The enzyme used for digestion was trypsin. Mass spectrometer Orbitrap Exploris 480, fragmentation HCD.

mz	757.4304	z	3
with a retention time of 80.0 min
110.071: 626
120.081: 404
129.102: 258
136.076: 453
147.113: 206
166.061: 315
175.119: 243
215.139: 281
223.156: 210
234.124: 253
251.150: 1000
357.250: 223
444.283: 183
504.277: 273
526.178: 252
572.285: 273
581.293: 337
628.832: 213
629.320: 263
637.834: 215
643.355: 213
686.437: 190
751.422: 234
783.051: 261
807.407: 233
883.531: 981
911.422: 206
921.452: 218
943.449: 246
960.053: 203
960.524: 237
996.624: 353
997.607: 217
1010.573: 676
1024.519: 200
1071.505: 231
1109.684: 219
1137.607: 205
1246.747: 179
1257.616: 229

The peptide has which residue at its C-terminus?
It is lysine (K).

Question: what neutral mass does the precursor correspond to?
From (m/z − 1.00728) × 3 we get 2269.269 Da.

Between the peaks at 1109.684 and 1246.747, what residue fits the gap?
Gap 137.063: histidine (H), residue mass 137.059.

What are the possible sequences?
  LHTTASNWLHLIPQTLSPLK | 99%

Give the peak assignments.
H immonium 110.071
y1-H2O 129.102
y1 147.113
internal TL 215.139
a2 223.156
b2 251.150
y3 357.250
y4 444.283
b10-H2O^2+ 572.285
b10^2+ 581.293
b11-H2O^2+ 628.832
b11-NH3^2+ 629.320
b11^2+ 637.834
p-H2O^3+ 751.422
y8 883.531
b8 911.422
y17^2+ 960.053
y9 996.624
y18^2+ 1010.573
b9 1024.519
y10 1109.684
y11 1246.747
b11-NH3 1257.616